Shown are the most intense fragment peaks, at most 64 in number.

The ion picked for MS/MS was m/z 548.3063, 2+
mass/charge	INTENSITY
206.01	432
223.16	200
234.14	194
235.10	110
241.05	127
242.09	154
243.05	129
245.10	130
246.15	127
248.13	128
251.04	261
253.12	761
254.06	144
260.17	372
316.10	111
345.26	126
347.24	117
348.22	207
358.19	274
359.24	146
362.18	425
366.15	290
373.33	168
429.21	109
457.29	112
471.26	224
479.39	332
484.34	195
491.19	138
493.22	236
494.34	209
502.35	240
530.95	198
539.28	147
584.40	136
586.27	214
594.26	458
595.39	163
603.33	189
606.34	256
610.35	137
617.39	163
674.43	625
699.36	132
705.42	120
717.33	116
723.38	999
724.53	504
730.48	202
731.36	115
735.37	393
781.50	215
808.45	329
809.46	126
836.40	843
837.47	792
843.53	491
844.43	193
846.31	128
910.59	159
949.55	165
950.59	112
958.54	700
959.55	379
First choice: HDLIDELIK (75%); alternatively HDLIDELLK (20%)
The I/L forms fit the peaks equally well.
Labelled peaks (first sequence):
253.12: b2
260.17: y2
348.22: b3-H2O
362.18: b6++
366.15: b3
373.33: y3
479.39: b4
484.34: y4-H2O
502.35: y4
539.28: prec-H2O++
594.26: b5
595.39: b5 isotope
617.39: y5
705.42: b6-H2O
723.38: b6
724.53: b6 isotope
730.48: y6
731.36: y6 isotope
836.40: b7
843.53: y7
844.43: y7 isotope
949.55: b8
950.59: b8 isotope
958.54: y8
959.55: y8 isotope

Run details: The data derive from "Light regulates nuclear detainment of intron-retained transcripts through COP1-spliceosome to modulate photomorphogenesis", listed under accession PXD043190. Species sampled: Arabidopsis thaliana. The sample: genotype: DCS5 overexpression (YFP tag); treatment: immunoprecipitation bait DCS5 (YFP tag). The protease used was trypsin. Fragmentation was carried out by HCD, with Orbitrap Fusion as the instrument. Fragment masses are of low resolution, good to about 0.5 m/z.